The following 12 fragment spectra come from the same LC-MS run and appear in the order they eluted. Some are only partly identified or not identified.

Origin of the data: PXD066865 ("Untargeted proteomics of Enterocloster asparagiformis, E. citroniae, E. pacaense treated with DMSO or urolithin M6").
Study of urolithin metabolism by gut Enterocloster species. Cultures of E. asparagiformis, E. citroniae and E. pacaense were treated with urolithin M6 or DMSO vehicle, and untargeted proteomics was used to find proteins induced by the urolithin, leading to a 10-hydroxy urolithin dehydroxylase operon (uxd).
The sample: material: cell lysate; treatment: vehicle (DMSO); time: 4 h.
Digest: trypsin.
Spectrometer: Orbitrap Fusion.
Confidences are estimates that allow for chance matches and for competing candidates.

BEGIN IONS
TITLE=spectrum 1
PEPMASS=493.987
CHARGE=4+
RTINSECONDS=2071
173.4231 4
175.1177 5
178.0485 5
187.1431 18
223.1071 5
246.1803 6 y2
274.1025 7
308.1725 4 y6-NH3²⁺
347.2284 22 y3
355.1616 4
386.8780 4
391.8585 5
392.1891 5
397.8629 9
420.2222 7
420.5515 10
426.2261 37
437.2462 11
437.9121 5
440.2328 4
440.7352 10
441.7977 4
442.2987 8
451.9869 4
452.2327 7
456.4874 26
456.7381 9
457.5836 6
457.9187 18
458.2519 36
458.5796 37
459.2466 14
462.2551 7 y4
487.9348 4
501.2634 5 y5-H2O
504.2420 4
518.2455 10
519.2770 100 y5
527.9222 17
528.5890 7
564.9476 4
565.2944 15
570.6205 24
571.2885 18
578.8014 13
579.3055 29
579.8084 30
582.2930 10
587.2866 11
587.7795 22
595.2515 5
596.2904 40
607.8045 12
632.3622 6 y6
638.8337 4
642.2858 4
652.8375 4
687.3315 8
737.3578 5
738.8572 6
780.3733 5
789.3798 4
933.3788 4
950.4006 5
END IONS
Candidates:
#1 LKAHDEKN[+0.9840]EC[+58.0055]NIGDTVK | toss-up, 40%
#2 LKAHDEKNEC[+58.0055]N[+0.9840]IGDTVK | long shot, 25%

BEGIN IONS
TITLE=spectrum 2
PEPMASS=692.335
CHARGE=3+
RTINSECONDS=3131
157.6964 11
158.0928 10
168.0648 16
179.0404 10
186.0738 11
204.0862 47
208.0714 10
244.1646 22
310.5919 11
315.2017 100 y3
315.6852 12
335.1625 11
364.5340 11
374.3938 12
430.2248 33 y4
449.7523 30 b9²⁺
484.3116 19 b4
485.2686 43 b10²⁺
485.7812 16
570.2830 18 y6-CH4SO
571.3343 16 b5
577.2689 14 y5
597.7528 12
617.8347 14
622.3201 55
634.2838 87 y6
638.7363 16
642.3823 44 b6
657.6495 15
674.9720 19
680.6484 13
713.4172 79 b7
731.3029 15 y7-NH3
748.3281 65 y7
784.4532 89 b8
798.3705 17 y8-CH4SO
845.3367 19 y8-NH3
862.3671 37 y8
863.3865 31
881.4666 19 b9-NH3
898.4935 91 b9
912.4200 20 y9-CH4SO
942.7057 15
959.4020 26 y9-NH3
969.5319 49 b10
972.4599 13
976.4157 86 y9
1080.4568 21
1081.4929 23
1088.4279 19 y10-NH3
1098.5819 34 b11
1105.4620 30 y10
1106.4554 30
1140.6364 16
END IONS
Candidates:
#1 KLLESAAANAENNNGM(+15.99)DPAK selected as M+1 | near certain, 99%
Elemental formula: C84H140N26O33S
Calculated monoisotopic mass: 2072.9797 Da
Matched intensity: 68%
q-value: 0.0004
Order not fixed by the main ion series: K1-E4, P18-K20

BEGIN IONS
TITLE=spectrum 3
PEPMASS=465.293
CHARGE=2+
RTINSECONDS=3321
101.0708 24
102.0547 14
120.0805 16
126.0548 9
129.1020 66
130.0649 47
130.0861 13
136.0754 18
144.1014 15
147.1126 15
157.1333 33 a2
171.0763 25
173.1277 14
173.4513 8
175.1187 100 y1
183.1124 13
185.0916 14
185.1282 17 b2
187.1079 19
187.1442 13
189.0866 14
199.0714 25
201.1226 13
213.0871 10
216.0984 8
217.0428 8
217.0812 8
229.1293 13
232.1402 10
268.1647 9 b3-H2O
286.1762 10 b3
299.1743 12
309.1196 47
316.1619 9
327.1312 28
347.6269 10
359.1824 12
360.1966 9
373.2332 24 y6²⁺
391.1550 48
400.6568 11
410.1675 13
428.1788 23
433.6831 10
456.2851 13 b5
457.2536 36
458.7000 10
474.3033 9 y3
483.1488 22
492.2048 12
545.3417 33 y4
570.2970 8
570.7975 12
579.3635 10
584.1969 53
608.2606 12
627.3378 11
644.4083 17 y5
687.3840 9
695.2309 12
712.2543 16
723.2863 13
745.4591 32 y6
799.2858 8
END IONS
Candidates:
#1 ALTVAIK(+58.01)R | likely, 70%

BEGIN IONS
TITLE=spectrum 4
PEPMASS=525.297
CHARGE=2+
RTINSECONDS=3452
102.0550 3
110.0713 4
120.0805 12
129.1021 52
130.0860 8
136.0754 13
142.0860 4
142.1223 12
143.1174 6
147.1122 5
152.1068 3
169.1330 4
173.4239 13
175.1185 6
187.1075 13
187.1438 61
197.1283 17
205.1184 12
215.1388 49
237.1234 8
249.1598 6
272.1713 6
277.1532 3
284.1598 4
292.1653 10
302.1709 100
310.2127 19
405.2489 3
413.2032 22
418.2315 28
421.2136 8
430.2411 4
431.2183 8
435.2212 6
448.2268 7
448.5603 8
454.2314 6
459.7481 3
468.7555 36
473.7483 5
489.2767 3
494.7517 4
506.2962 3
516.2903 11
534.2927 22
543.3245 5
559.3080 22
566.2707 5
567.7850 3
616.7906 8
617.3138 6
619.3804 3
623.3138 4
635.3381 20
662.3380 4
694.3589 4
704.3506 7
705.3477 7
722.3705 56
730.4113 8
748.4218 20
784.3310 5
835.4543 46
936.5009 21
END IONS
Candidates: not identified

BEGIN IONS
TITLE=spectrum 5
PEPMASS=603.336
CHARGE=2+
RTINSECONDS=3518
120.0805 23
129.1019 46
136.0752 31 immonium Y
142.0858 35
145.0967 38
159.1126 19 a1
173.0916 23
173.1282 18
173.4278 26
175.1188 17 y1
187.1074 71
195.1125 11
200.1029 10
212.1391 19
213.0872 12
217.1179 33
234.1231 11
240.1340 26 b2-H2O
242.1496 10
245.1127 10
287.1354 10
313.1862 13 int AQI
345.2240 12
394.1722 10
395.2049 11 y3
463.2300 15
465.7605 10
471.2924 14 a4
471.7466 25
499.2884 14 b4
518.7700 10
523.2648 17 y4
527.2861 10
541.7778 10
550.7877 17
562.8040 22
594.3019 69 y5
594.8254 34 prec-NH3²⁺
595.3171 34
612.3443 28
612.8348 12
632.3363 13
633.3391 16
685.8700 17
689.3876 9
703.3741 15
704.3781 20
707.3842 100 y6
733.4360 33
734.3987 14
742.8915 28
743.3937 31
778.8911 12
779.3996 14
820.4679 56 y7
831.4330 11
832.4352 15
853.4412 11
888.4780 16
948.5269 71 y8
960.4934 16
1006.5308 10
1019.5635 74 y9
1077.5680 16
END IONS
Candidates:
#1 K(+58.01)AQIIAQYGR | likely, 75%

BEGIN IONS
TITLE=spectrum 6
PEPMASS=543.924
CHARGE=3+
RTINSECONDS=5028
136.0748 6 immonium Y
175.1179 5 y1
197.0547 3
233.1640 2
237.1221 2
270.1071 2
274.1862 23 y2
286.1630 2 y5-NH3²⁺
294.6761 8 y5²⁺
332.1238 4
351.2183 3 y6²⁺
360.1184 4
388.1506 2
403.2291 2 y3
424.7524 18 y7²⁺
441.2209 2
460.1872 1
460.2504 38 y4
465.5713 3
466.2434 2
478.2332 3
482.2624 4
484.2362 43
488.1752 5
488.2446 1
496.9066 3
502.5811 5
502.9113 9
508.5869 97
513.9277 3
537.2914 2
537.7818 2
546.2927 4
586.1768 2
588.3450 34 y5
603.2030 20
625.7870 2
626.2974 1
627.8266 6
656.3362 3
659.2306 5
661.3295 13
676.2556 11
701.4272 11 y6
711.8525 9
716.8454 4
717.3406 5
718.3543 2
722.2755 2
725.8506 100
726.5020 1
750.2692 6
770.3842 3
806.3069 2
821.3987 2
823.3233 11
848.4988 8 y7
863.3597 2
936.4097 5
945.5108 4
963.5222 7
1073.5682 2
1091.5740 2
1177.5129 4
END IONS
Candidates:
#1 MDN(+0.98)YQEFLKGEVR | likely, 70%
#2 MDNYQ(+0.98)EFLKGEVR | long shot, 15%

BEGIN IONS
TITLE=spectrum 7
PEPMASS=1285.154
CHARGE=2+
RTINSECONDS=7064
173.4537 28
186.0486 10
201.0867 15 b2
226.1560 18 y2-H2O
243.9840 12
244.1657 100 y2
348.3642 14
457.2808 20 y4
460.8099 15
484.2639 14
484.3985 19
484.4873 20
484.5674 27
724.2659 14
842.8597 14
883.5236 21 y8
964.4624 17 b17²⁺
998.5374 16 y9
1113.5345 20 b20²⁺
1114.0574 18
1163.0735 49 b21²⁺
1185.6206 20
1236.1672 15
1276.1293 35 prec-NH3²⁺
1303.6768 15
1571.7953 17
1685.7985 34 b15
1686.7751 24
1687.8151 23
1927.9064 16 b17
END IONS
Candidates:
#1 AEVLNEALC[+58.0055]NARVEDIEALNVPK selected as M+1 | very likely, 90%

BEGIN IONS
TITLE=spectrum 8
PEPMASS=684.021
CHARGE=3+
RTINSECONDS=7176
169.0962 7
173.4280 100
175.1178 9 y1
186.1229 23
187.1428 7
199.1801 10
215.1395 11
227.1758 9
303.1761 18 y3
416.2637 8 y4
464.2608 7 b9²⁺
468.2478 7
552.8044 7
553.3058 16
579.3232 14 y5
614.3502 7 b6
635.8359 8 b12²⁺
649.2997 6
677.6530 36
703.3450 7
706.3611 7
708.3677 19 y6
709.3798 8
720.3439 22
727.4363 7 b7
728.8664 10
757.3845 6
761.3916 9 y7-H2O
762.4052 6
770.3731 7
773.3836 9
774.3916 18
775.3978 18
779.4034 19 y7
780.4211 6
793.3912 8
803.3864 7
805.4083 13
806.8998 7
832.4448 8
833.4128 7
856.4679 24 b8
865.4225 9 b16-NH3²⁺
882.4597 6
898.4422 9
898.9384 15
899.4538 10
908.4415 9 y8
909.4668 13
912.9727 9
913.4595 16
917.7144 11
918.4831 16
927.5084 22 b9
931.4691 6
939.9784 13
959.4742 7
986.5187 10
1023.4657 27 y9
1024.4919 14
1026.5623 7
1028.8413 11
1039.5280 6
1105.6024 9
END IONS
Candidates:
#1 KAEATLIEAVDEAEYLGAR selected as M+1 | near certain, 99%
Elemental formula: C89H145N23O32
Calculated monoisotopic mass: 2048.0426 Da
Matched intensity: 26%
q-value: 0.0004
Order not fixed by the main ion series: K1-L6, G17-A18

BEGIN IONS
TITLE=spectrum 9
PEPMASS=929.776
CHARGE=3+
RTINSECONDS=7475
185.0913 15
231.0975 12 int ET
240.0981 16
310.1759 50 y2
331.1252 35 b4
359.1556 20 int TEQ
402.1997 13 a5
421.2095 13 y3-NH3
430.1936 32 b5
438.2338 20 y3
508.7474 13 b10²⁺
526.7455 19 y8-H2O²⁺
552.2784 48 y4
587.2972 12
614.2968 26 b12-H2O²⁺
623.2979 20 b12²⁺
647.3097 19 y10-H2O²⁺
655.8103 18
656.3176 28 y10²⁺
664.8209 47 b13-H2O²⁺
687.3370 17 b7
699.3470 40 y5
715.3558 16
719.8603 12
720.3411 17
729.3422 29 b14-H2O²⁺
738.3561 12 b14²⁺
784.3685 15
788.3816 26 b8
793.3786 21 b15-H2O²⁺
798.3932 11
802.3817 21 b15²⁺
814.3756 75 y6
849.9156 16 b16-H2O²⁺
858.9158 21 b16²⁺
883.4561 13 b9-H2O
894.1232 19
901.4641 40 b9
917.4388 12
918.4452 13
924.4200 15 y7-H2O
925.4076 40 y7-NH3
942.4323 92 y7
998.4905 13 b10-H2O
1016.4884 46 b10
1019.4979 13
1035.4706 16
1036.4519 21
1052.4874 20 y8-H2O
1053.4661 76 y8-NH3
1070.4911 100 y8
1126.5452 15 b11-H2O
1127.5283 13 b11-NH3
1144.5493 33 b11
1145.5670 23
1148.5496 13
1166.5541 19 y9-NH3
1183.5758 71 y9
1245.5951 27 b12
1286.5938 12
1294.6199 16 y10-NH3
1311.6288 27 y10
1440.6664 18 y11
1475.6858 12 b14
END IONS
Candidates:
#1 SGADVKETLDQTTEQLQQDFNQYK selected as M+1 | near certain, 99%
Elemental formula: C118H184N32O46
Calculated monoisotopic mass: 2785.3042 Da
Matched intensity: 84%
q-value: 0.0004
Order not fixed by the main ion series: S1-D4, K6-E7, Y23-K24

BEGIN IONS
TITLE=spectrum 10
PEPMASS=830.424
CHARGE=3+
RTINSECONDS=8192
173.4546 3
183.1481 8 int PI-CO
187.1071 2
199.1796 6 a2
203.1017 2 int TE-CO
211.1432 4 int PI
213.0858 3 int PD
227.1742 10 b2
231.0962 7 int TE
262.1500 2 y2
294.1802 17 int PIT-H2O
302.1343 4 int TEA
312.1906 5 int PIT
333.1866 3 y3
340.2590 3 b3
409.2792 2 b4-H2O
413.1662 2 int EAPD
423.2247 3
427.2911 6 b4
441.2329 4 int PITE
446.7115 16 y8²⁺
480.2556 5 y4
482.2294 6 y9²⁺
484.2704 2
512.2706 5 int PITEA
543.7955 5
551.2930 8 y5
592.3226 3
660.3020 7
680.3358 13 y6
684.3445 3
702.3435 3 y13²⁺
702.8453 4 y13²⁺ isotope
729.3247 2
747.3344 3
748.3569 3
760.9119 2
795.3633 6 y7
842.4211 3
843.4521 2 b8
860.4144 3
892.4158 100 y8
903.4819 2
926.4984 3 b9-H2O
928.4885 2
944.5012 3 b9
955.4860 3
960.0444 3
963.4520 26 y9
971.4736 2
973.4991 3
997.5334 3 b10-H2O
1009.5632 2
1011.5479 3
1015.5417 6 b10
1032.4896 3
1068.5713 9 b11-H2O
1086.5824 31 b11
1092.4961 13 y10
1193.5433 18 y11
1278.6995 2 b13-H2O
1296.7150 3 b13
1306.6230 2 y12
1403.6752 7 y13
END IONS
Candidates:
#1 ILLSPFN(+0.98)GTAAPITEAPDEAFASR | very likely, 90%
Elemental formula: C112H173N27O37
Calculated monoisotopic mass: 2488.2486 Da
Matched intensity: 85%
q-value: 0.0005
Order not fixed by the main ion series: P5-G8, S23-R24

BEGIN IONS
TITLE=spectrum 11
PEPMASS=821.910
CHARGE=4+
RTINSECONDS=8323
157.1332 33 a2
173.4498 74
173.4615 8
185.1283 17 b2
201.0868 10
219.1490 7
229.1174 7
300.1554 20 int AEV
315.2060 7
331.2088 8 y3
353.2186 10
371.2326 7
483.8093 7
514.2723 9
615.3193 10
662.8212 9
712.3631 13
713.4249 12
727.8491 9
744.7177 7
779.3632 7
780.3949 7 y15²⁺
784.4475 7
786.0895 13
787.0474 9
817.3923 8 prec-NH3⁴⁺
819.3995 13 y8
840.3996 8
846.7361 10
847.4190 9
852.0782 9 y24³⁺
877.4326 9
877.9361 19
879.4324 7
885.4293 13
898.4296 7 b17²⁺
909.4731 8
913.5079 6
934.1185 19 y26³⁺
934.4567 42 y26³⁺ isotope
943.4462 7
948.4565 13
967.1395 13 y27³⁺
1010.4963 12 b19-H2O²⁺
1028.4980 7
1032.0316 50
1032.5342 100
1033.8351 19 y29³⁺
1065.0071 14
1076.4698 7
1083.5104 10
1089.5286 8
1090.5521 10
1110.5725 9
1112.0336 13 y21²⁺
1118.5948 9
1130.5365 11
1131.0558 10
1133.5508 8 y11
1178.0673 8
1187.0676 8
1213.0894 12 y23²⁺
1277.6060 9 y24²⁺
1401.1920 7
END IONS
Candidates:
#1 AIAEVFVEAMGEEGKYAELLGKESDTNAGVR selected as M+1 | very likely, 90%
Elemental formula: C142H227N37O50S
Calculated monoisotopic mass: 3282.6078 Da
Matched intensity: 30%
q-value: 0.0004
Order not fixed by the main ion series: A1-I2, A3-E4, F6-V7, A9-M10, G11-Y16, E18-L20, G21-E23, S24-A28, G29-R31

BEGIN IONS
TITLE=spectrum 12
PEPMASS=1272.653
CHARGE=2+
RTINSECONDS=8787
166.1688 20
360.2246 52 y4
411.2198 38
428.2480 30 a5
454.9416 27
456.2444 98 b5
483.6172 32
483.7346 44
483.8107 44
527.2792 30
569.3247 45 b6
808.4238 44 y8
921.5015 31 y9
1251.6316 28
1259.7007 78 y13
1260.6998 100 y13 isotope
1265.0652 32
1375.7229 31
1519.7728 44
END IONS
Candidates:
#1 AGVDIIAQQEGSDPAAVIYDAVAAAK selected as M+1 | toss-up, 60%